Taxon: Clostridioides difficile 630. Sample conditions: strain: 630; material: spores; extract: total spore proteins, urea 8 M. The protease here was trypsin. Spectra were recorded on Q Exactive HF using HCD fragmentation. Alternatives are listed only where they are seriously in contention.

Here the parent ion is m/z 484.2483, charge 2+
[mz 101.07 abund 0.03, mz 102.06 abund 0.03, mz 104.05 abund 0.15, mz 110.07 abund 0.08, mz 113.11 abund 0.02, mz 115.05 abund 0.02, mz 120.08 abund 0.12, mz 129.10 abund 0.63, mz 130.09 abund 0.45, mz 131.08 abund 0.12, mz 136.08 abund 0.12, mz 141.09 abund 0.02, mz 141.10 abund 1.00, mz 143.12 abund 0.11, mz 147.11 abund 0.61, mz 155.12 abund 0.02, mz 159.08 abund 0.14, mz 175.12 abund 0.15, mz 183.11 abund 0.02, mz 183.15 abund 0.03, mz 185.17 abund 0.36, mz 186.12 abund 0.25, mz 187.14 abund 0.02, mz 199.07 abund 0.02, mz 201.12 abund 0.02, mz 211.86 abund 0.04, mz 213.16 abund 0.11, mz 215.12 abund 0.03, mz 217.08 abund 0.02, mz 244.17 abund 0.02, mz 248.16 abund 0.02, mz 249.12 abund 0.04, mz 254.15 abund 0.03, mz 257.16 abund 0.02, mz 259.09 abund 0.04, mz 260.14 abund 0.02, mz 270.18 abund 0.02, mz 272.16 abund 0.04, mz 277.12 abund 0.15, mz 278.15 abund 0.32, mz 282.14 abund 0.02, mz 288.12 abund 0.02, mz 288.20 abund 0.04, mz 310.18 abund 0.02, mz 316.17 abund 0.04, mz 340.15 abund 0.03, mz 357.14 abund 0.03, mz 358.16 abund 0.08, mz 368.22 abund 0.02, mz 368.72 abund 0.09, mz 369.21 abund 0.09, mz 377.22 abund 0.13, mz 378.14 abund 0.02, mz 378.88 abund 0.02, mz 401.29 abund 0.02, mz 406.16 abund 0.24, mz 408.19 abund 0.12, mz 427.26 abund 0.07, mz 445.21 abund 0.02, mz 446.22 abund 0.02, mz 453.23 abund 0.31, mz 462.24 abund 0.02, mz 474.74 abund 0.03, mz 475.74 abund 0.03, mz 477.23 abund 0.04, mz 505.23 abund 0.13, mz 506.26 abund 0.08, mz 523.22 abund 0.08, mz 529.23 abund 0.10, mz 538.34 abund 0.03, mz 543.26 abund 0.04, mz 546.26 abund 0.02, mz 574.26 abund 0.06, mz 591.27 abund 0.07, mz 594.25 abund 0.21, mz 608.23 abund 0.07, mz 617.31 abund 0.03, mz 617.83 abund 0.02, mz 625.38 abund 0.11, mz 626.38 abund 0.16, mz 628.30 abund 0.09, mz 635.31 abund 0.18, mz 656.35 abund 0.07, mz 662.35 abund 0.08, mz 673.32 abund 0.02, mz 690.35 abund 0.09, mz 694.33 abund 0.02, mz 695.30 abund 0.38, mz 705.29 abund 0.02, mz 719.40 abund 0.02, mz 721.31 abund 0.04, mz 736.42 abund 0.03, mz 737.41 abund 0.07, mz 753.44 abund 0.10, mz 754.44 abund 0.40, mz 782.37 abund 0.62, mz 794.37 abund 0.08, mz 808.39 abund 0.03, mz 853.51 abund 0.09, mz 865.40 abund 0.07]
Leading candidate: (cam)-KFEEVMK
Match probability: 55%
Alternatives: K(cam)FEEVMK, probability 35%
The doubt is over which residue is modified.
Matched peaks for the leading candidate: 147.11 = y1; 278.15 = y2; 377.22 = y3; 506.26 = y4; 635.31 = y5; 782.37 = y6; 186.12 = b1; 462.24 = b3; 591.27 = b4; 690.35 = b5; 129.10 = y1-H2O; 130.09 = y1-NH3; 260.14 = y2-H2O; 316.17 = b2-NH3; 445.21 = b3-NH3; 574.26 = b4-NH3; 673.32 = b5-NH3; 662.35 = a5; 475.74 = p-NH3++; 340.15 = int. EEV-H2O; 358.16 = int. EEV; 406.16 = int. FEE; 505.23 = int. FEEV; 102.06 = Imm-E; 104.05 = Imm-M; 120.08 = Imm-F